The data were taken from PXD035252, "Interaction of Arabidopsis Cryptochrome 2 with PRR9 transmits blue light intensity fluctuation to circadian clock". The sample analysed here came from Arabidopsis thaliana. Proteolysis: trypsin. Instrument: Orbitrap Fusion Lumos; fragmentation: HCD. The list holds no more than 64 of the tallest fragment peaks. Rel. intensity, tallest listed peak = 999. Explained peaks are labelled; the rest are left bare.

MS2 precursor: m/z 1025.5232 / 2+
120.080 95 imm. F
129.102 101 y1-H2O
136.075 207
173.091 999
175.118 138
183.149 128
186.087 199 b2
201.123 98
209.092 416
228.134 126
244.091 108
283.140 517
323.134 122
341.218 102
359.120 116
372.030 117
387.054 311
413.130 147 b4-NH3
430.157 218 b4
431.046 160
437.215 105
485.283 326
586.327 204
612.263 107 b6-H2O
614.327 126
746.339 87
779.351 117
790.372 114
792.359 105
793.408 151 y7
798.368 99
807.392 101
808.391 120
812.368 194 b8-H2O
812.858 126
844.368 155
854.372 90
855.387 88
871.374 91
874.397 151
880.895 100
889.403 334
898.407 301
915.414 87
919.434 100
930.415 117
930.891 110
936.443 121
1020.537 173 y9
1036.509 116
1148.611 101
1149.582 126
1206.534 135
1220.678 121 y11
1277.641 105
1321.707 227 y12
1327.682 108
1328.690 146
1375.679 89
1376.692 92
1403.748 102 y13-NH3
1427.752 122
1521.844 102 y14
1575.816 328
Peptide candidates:
1. ANEDVTVTSINLGNNFITK - 90%
Chemical formula: C88H144N24O32; Monoisotopic mass: 2049.0378 Da; Precursor mass error: -2.9 ppm; Share of listed intensity explained: 18%; Bond coverage: 7 of 18; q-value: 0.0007; Residues the ladder does not order: A1-N2, E3-D4, T6-V7, S9-I10, N11-L12, G13-K19